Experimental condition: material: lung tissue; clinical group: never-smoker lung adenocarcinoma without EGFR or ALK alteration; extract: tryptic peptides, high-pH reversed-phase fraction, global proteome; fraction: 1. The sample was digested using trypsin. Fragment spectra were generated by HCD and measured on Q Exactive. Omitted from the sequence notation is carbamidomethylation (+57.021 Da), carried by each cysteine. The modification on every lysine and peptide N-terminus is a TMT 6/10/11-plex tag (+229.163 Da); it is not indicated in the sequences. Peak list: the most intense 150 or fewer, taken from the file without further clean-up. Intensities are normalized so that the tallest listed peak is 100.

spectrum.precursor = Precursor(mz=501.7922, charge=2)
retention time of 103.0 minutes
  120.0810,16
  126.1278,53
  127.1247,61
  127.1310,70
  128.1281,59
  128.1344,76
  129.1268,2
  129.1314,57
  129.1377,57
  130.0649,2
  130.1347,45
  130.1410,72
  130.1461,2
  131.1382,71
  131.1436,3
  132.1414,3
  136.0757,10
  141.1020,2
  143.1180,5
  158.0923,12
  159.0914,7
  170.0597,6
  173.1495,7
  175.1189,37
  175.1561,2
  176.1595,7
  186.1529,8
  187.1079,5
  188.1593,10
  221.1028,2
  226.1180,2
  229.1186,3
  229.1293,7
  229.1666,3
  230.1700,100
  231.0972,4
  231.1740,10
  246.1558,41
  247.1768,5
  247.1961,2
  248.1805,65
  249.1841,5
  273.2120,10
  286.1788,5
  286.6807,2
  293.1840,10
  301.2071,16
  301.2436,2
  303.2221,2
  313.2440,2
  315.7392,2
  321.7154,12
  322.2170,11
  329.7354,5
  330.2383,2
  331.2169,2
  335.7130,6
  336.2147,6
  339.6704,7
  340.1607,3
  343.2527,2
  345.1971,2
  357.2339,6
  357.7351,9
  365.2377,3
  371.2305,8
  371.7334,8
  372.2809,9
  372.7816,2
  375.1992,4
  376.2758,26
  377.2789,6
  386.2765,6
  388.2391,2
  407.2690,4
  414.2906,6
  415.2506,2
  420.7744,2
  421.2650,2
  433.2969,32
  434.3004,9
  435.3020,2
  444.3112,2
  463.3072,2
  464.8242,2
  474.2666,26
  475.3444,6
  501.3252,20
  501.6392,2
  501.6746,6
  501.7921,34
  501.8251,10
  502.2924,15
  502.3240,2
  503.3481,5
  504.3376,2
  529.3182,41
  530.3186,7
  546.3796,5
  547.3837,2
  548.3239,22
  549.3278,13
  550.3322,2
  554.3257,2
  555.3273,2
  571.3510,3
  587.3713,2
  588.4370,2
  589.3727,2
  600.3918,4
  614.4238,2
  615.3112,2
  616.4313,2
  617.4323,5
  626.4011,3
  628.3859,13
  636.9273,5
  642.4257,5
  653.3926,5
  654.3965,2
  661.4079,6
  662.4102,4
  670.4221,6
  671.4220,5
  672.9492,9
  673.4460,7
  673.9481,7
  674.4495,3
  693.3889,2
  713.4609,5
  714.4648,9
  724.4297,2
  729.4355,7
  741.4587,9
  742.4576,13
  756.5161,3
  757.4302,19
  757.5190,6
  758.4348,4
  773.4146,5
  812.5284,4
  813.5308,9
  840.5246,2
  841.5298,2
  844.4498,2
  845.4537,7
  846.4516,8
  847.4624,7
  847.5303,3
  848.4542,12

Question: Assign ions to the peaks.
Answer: 126.1278 = tag reporter, 127.1247 = tag reporter, 127.1310 = tag reporter, 128.1281 = tag reporter, 128.1344 = tag reporter, 129.1268 = tag reporter, 129.1314 = tag reporter, 129.1377 = tag reporter, 130.1347 = tag reporter, 130.1410 = tag reporter, 130.1461 = tag reporter, 131.1382 = tag reporter, 131.1436 = tag reporter, 132.1414 = tag reporter 13C, 158.0923 = y1-NH3+, 175.1189 = y1+, 229.1293 = y2-NH3+, 230.1700 = tag ion, 231.1740 = tag ion 13C, 246.1558 = y2+, 273.2120 = a1+, 301.2071 = b1+, 375.1992 = y3+, 414.2906 = b2+, 474.2666 = y4+, 501.7921 = p++, 502.2924 = p++ 13C, 529.3182 = b3+, 530.3186 = b3+ 13C, 600.3918 = a4+, 628.3859 = b4+, 729.4355 = a5+, 757.4302 = b5+, 758.4348 = b5+ 13C

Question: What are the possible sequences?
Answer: ALDVEAR [confident, 99%]